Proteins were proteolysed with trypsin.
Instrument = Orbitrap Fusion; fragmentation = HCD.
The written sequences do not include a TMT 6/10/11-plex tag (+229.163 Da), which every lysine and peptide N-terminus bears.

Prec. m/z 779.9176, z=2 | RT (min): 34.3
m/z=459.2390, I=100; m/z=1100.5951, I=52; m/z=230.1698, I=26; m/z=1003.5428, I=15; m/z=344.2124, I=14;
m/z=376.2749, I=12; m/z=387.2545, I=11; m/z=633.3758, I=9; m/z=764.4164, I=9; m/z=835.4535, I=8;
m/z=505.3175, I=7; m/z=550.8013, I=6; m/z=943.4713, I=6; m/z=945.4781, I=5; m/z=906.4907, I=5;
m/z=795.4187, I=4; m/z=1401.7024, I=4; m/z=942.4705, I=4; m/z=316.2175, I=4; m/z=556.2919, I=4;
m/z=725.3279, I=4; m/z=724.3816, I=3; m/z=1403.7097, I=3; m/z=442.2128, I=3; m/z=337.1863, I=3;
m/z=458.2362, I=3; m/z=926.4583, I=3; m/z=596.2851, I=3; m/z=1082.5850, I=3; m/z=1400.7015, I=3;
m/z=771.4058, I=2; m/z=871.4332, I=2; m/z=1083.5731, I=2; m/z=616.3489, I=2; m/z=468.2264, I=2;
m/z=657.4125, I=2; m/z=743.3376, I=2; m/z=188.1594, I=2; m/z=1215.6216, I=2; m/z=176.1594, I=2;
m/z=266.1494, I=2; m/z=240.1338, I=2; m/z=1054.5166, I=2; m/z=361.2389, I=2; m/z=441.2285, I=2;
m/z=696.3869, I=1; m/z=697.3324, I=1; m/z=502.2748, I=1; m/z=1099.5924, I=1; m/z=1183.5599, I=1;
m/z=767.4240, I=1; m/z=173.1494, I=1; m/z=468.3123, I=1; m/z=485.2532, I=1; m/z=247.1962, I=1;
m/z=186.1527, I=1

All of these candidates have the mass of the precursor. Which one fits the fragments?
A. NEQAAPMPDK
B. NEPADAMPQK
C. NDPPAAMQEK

The answer is C. The counts of b and y ions that match are 4 for A, 4 for B and 19 for C.

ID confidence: very high
Fragment assignments: 376.2749 y1, 505.3175 y2, 633.3758 y3, 764.4164 y4, 835.4535 y5, 906.4907 y6, 1003.5428 y7, 502.2748 y7^2+, 1100.5951 y8, 550.8013 y8^2+, 1215.6216 y9, 344.2124 b1, 459.2390 b2, 556.2919 b3, 724.3816 b5, 795.4187 b6, 926.4583 b7, 1054.5166 b8, 1183.5599 b9, 616.3489 y3-17, 1082.5850 y8-18, 1083.5731 y8-17, 441.2285 b2-18, 442.2128 b2-17, 316.2175 a1, 696.3869 a5, 767.4240 a6, 771.4058 parent-17^2+, 240.1338 PAA internal, 266.1494 PPA internal, 337.1863 PPAA internal, 468.2264 PPAAM internal, 596.2851 PPAAMQ internal, 230.1698 cleaved tag